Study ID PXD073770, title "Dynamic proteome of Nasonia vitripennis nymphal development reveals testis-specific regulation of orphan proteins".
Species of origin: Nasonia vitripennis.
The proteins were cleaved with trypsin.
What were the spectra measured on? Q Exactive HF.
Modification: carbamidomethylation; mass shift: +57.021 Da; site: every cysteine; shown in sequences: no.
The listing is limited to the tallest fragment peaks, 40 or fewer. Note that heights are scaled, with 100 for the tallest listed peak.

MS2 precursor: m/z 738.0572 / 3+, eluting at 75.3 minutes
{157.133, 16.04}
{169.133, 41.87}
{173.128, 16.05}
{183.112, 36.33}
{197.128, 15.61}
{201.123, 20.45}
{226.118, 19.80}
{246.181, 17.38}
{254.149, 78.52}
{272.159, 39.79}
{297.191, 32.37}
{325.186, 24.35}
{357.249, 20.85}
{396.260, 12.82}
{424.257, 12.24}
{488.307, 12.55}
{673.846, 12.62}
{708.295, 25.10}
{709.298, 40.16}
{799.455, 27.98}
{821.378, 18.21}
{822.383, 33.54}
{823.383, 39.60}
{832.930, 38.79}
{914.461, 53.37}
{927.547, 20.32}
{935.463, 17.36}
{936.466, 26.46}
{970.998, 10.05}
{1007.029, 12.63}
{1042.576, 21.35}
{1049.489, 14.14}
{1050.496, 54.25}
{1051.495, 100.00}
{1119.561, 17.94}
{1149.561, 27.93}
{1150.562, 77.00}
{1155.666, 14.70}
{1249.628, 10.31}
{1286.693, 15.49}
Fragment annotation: a(2) = 173.128, b(2)-18 = 183.112, b(2) = 201.123, y(2) = 246.181, b(3)-18 = 254.149, b(3) = 272.159, y(4) = 488.307, y(7) = 799.455, y(15)^2 = 832.930, y(16)^2 = 914.461, y(8) = 927.547, y(17)^2 = 970.998, y(9) = 1042.576, y(10) = 1155.666, y(11) = 1286.693
Leading candidate: LSAIYGGTYMLDKPVDEIVK [confident]
Modified residues: none; Chemical formula: C101H162N22O31S; Monoisotopic mass: 2211.1497 Da; Error: +0.0 ppm; Backbone bonds with an ion: 11 of 19; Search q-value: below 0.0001; Measured neutral mass: 2211.150 Da; Order not fixed by the main ion series: L1-S2, G6-Y9, P14-D16, E17-I18, V19-K20
Apparently also in the isolation window: AGPVVDILGDEMTR, charge 2, m/z 736.87; its peaks: b(3) = 226.118, b(4) = 325.186, b(5) = 424.257, y(6) = 708.295, y(7) = 821.378, y(9) = 1049.489